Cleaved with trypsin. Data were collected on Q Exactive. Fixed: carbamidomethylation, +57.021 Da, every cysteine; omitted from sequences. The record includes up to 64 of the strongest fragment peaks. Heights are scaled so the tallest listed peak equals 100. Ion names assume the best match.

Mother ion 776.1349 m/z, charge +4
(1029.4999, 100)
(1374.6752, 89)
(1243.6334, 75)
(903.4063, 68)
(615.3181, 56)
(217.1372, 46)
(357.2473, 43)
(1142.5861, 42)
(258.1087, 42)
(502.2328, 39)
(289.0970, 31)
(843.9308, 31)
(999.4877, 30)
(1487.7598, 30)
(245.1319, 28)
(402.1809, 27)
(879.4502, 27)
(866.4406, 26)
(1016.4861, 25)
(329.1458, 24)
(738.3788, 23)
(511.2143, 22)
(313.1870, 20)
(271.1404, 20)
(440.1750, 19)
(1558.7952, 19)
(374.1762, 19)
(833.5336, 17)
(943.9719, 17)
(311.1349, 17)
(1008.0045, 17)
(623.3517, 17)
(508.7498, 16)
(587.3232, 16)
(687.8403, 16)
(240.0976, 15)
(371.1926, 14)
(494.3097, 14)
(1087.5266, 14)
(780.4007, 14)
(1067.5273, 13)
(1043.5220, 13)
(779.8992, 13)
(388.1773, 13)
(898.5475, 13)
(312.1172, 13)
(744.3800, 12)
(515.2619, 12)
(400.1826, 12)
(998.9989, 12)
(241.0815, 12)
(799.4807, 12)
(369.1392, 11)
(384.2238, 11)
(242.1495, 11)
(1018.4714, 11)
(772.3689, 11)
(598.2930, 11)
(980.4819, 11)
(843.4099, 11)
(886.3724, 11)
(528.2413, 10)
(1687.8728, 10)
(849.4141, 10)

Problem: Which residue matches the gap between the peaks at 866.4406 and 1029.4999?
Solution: The separation is 163.0593, consistent with tyrosine (Y) at residue mass 163.0633.

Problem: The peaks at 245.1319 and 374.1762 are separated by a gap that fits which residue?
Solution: gap=129.0443; residue=glutamate (E); residue mass=129.0426

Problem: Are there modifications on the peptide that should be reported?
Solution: None.

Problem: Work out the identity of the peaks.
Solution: a(2) (217.1372) | internal EQ-H2O (240.0976) | internal QI (242.1495) | b(2) (245.1319) | internal EQ (258.1087) | internal AGAA (271.1404) | internal CQ (289.0970) | internal AQE-H2O (311.1349) | internal QLA (313.1870) | internal AQE (329.1458) | y(3) (357.2473) | internal LEQ (371.1926) | b(3) (374.1762) | internal AQEA (400.1826) | internal QIC (402.1809) | y(4) (494.3097) | b(4) (502.2328) | internal ICQL (515.2619) | a(5) (587.3232) | b(5)-NH3 (598.2930) | b(5) (615.3181) | y(5) (623.3517) | y(11) 2+ (687.8403) | y(6) (738.3788) | y(12) 2+ (744.3800) | y(13) 2+ (779.8992) | y(13) 2+ isotope (780.4007) | y(15) 2+ (843.9308) | y(7)-NH3 (849.4141) | y(7) (866.4406) | y(16) 2+ (879.4502) | b(7)-NH3 (886.3724) | b(7) (903.4063) | y(17) 2+ (943.9719) | y(18)-H2O 2+ (998.9989) | y(18) 2+ (1008.0045) | b(8) (1016.4861) | y(8) (1029.4999) | y(19) 2+ (1043.5220) | b(9) (1087.5266) | y(9) (1142.5861) | y(10) (1243.6334) | y(11) (1374.6752) | y(12) (1487.7598) | y(13) (1558.7952)

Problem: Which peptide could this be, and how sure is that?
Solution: MLEQICQLAQEAGAAIMTIYQDEHPLK
Conf.: confident

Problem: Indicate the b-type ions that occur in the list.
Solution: b2, b3, b4, b5, b7, b8 and b9.

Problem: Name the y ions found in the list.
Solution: y3, y4, y5, y6, y7, y8, y9, y10, y11, y12, y13, y15, y16, y17, y18 and y19.

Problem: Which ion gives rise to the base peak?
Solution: Assignment for m/z 1029.4999: y(8), i.e. the last 8 residues (YQDEHPLK), charge 1+.

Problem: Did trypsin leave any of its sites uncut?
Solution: No, none.